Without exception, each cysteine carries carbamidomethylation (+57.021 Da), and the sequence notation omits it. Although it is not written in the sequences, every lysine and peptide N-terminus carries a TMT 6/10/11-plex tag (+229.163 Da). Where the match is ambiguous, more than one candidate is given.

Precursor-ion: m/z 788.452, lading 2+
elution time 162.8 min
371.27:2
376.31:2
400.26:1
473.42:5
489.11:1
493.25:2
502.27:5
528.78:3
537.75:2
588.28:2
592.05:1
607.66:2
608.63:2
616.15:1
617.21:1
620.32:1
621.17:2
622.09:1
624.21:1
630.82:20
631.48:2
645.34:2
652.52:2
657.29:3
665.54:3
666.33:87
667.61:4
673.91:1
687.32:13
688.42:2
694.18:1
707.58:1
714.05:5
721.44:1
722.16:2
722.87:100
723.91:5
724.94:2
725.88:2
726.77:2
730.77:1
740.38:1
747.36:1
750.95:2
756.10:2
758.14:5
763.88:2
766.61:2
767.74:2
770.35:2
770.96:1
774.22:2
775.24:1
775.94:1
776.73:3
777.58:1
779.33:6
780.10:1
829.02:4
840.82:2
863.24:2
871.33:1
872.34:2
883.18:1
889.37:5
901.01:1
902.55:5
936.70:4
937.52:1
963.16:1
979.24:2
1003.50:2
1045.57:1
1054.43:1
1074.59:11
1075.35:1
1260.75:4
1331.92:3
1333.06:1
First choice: GLSTVSQTAWALL
Conf.: 90%
Competing matches: none
Mods: only the fixed ones | Chemical formula: C69[13C]4H119N16[15N]O21 | Monoisotopic mass: 1574.8871 Da | Intensity explained: 15% | Bond coverage: 6 of 12
Peak assignments: {"y4": 502.27, "y8": 889.37, "b5": 687.32, "b7": 902.55, "b8": 1003.50, "b9": 1074.59, "b10": 1260.75, "b11": 1331.92, "precursor-H2O++": 779.33, "b5 M+1": 688.42, "b11 M+1": 1333.06}

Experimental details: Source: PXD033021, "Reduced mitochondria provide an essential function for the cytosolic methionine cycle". Species of origin: Paratrimastix pyriformis. The sample: material: cells; tmt channels: differential centrifugation subcellular fractions (LOPIT). Proteolysis: trypsin. Data were collected with CID fragmentation on Orbitrap Fusion. Fragment m/z values are accurate only to about 0.5.